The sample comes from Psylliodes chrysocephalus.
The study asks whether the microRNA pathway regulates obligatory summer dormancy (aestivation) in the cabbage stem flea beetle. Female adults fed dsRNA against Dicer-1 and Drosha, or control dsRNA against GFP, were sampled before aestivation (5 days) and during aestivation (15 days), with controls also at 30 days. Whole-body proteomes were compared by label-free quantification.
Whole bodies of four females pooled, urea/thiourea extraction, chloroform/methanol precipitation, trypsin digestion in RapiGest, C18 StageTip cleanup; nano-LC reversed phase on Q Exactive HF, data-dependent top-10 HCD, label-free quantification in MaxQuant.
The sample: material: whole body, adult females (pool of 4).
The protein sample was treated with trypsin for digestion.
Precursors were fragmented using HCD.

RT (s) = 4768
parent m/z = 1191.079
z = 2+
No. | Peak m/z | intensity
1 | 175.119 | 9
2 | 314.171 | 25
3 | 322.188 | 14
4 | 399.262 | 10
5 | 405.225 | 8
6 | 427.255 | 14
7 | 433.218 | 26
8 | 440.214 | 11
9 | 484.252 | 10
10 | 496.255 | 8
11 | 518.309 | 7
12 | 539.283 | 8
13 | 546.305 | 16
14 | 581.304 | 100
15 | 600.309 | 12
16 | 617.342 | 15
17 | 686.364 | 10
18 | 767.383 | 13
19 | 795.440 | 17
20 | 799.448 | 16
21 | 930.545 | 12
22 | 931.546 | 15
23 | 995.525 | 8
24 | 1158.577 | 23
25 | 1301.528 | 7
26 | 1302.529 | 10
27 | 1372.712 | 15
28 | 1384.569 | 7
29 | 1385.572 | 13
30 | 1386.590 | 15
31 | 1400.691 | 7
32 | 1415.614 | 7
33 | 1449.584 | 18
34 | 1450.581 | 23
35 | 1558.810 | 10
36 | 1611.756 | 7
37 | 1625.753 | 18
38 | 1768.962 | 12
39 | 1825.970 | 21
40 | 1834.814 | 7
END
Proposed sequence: IIVDSEIMQEDDLLWPPPDR, 90%
Modifications: none; Chemical formula: C106H165N25O35S; Intensity explained: 27%; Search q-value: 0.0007; Source protein: Mago nashi (PSYICH_LOCUS14766, A0A9P0D9T3); Organism: Psylliodes chrysocephalus; Neutral mass: 2380.143 Da; Residues whose order the peaks leave open: I1-I7, M8-E10, D11-L14, P17-D19
What each peak is:
y(5) 581.304
b(10) 1158.577
y(6) 767.383
y(4) 484.252
y(1) 175.119
y(13) 1611.756